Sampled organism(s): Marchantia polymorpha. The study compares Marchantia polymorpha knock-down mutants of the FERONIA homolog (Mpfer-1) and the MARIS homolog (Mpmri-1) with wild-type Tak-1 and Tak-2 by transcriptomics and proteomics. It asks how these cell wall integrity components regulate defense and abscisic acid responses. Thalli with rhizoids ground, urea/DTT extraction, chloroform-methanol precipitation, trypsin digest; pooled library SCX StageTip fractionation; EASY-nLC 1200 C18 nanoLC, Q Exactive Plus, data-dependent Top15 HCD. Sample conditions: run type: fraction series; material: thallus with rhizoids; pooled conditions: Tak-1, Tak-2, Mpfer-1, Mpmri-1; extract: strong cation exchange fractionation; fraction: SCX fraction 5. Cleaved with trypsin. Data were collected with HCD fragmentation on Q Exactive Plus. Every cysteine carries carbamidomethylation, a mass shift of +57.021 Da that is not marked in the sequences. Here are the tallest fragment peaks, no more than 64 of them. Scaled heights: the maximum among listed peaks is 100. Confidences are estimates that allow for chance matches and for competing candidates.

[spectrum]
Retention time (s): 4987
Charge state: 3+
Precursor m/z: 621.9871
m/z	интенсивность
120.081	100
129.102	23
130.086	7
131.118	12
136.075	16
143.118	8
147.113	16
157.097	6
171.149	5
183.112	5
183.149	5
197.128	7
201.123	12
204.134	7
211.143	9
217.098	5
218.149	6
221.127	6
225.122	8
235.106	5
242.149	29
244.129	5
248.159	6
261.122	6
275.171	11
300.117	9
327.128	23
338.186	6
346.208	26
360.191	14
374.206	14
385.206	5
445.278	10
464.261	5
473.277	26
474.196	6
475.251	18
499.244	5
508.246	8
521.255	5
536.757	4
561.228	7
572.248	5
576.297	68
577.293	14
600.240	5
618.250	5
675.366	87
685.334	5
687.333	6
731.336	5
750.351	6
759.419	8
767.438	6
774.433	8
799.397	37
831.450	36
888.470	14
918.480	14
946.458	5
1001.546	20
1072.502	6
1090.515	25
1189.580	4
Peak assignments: y1 at 147.113; y2 at 218.149; y3 at 275.171; y4 at 346.208; y5 at 475.251; y6 at 576.297; y7 at 675.366; y7++ at 338.186; y8 at 774.433; y9 at 831.450; y10 at 918.480; b2 at 211.143; b3 at 374.206; b4 at 473.277; b8 at 799.397; b9 at 946.458; b11 at 1090.515; b12 at 1189.580; y1-H2O at 129.102; y1-NH3 at 130.086; y2-NH3 at 201.123; y15-H2O++ at 687.333; b11-H2O at 1072.502; a2 at 183.149; a4 at 445.278; int(GV) at 157.097; int(VP) at 197.128; int(FS-H2O) at 217.098; int(FS) at 235.106; int(SGV) at 244.129; int(PY) at 261.122; int(PGGD) at 327.128; int(PYV) at 360.191; int(PGGDF) at 474.196; int(PGGDFS) at 561.228; immonium F at 120.081; immonium Y at 136.075
Leading candidate: LPYVPGGDFSGVVTEAGAK
Conf.: very high
Other contenders: none found
Molecular formula: C85H130N20O27
Calculated monoisotopic mass: 1862.9414 Da
Error: -1.0 ppm
Share of listed intensity explained: 76%
Cleavages seen: 14 of 18
From protein: Enoyl reductase (ER) domain-containing protein (AXG93_2269s1130, A0A176VK85)
Protein positions: 71-89
Measured neutral mass: 1862.939 Da
Residues whose order the peaks leave open: L1-P2, P5-D8